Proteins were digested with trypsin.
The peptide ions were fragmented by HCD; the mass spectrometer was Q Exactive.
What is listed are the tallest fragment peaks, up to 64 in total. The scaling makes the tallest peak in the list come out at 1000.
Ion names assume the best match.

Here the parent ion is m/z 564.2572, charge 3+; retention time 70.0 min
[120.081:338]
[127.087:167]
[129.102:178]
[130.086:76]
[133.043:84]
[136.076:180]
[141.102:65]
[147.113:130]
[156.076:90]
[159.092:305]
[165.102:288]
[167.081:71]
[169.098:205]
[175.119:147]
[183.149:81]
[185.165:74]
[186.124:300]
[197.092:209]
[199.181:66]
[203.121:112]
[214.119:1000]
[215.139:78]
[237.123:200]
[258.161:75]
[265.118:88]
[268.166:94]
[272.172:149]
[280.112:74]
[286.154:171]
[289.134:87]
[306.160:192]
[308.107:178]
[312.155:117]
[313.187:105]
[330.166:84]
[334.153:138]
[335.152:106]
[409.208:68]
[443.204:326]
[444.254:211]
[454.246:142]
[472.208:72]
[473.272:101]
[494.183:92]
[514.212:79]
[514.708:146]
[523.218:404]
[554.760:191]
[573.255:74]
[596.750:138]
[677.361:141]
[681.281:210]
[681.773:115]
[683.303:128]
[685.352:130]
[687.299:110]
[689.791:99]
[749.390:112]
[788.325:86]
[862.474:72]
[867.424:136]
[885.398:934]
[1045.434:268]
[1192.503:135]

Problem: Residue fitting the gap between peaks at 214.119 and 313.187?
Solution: The spacing of 99.068 matches valine (V), whose residue mass is 99.068.

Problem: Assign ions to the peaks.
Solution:
214.12 → b2
885.40 → y7
523.22 → y8^2
120.08 → F immonium
443.20 → y7^2
159.09 → W immonium
186.12 → a2
1045.43 → y8
681.28 → y10-17^2
197.09 → b2-17
306.16 → int(WF-28)
308.11 → int(FC(cam))
286.15 → int(VW)
175.12 → y1
514.71 → y8-17^2
596.75 → y9^2
334.15 → int(WF)
1192.50 → y9
687.30 → y5
335.15 → y2
313.19 → b3
689.79 → y10^2
494.18 → int(WFC(cam))
133.04 → C(cam) immonium
514.21 → y8-18^2
258.16 → int(VW-28)
573.26 → y4
280.11 → int(FC(cam)-28)
472.21 → y3

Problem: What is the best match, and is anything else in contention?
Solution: VNVWFC(cam)PTNTHC(cam)R
Confidence: confident, 99%

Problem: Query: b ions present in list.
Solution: b2 and b3.

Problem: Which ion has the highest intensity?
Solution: That peak, m/z 214.119, is b2: the first 2 residues (VN), charge 1+.

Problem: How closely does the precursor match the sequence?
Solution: Taking 564.2574 as the calculated m/z, the error equals -0.4 ppm.

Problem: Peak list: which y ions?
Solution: y1, y2, y3, y4, y5, y7, y8, y9 and y10.